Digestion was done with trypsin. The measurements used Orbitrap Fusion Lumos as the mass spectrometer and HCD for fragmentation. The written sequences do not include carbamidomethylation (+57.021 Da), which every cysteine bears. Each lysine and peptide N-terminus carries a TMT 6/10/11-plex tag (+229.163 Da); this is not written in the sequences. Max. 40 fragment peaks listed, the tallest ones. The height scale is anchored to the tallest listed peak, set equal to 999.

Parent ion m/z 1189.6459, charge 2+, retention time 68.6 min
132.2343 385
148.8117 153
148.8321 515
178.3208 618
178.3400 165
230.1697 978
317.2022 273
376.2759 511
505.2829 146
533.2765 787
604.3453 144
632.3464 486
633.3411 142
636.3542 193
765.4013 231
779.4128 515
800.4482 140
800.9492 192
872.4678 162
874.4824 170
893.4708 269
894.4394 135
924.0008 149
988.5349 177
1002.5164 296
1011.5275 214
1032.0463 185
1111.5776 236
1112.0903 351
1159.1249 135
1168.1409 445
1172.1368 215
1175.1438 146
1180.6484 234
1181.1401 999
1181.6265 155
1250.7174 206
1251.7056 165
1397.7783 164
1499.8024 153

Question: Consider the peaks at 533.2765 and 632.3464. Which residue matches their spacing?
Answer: The match is valine (V): gap 99.0699, residue mass 99.0684.

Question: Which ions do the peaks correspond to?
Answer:
376.2759: y1
636.3542: y3
765.4013: y4
1250.7174: y6
1397.7783: y7
800.4482: y9^2
317.2022: b1
533.2765: b3
632.3464: b4
779.4128: b5
505.2829: a3
1180.6484: parent-18^2
1181.1401: parent-17^2
230.1697: cleaved tag
800.9492: y9^2+i

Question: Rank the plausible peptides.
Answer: SSEVFTTFKQEMEK
ID confidence: very strong

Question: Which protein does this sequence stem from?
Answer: Alpha-taxilin (TXLNA, P40222), residues 404 to 417.

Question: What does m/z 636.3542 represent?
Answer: The signal at m/z 636.3542 is annotated y3: the last 3 residues (MEK), charge 1+.